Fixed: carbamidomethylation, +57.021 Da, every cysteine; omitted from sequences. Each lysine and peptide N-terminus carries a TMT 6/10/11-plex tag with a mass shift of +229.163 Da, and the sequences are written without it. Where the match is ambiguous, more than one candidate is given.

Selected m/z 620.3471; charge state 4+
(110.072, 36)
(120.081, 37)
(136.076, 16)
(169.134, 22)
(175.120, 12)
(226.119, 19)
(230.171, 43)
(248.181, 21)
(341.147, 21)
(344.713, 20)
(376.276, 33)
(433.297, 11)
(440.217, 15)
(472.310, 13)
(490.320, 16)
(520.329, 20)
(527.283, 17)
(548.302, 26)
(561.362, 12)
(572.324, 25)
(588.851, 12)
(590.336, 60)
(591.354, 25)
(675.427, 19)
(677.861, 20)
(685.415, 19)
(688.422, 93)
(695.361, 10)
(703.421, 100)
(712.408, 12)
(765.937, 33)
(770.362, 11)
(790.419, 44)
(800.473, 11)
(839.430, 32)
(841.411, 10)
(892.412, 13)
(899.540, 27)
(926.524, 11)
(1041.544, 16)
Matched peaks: 376.276 y1 +K | 433.297 y2 +G | 520.329 y3 +S | 688.422 y5 +PA | 344.713 y5++ | 926.524 y7 +TH | 1041.544 y8 +D | 677.861 y11++ +DVV | 790.419 y13++ +PQ | 527.283 y13+++ | 590.336 b4 | 703.421 b5 +I | 800.473 b6 +P | 899.540 b7 +V | 572.324 b4-H2O | 685.415 b5-H2O | 675.427 a5 | 226.119 int(PQ) | 341.147 int(PQD) | 440.217 int(VPQD) | 110.072 imm. H | 230.171 tag ion
Best candidate: SVSSIPVPQDVVDTHPASGK - very high
Modifications: only the fixed ones
Chemical formula: C103[13C]8H182N26[15N]2O35
Share of listed intensity explained: 67%
Bonds covered: 11 of 19
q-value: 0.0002
Measured neutral mass: 2477.359 Da

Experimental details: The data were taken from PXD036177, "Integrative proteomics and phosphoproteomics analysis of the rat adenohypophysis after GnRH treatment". The sample analysed here came from Rattus norvegicus. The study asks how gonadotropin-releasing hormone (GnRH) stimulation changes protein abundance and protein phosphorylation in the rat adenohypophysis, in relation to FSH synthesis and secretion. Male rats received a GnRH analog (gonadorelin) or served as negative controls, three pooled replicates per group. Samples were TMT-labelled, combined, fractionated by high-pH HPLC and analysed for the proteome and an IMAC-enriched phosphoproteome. The sample: material: adenohypophysis; multiplexed conditions: negative control and GnRH (gonadorelin) treated. Protease used: trypsin. Which instrument and fragmentation? Q Exactive HF and HCD.